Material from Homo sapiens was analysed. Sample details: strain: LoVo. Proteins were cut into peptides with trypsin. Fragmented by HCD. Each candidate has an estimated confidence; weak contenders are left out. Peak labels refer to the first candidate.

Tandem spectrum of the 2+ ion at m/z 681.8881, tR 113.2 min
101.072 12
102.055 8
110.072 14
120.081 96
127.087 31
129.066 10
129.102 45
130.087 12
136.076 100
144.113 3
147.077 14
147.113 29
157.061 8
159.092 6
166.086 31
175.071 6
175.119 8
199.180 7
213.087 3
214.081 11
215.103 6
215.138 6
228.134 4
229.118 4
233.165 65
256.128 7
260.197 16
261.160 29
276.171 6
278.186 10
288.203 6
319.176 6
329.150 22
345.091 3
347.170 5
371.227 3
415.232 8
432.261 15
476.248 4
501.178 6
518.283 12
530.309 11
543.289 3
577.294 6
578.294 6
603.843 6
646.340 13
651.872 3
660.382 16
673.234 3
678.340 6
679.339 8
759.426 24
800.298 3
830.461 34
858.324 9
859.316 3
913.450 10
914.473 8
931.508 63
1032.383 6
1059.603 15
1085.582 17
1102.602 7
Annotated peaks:
147.113,y1 +K
260.197,y2 +I
518.283,y4 +EE
646.340,y5 +Q
759.426,y6 +L
830.461,y7 +A
931.508,y8 +T
1059.603,y9 +K
530.309,y9^2
603.843,y10^2 +F
432.261,b3 +(carb)-LFK
130.087,y1-NH3
371.227,y3-H2O
415.232,b3-NH3
543.289,b9-H2O^2
129.102,a1
276.171,a2
101.072,imm. Q
102.055,imm. E
120.081,imm. F
Candidate: (carb)-LFKTALQEEIK (99%)
Mods: carbamylation on the N-terminus; Theoretical neutral mass: 1361.7555 Da; Error: +4.5 ppm; Cleavages seen: 9 of 10; Measured neutral mass: 1361.762 Da; Residues whose order the peaks leave open: none